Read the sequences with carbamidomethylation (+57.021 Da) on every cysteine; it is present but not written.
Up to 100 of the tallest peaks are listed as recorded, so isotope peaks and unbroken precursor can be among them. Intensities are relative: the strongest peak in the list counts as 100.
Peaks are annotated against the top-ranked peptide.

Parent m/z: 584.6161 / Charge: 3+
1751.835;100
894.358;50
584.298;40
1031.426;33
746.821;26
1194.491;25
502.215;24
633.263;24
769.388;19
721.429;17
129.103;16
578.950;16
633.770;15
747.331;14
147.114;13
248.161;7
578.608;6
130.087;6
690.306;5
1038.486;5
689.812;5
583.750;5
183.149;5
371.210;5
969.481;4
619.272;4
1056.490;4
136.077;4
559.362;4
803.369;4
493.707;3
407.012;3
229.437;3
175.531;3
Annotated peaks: 147.11 -> y1 | 721.43 -> y6 | 894.36 -> b7 | 1031.43 -> b8 | 1194.49 -> b9 | 633.26 -> b10^2 | 689.81 -> b11^2 | 746.82 -> b12^2 | 803.37 -> b13^2 | 129.10 -> y1-H2O | 130.09 -> y1-NH3 | 578.61 -> prec-H2O^3 | 578.95 -> prec-NH3^3 | 1751.84 -> prec | 136.08 -> immonium Y
Ranking:
1. RESEYNDHYALNLK (99%)
Modified residues: none; Error: -0.6 ppm; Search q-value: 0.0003

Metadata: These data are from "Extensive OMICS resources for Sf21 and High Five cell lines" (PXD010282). Organisms in this study: Spodoptera frugiperda and Trichoplusia ni. Conditions of this sample: strain: High Five; material: cells; extract: tryptic peptides, high pH reversed-phase prefractionated; method: MaxQuant Andromeda peak list, HCD FTMS. For digestion, trypsin was used. The software merged each recognised isotope cluster into one peak at charge 1.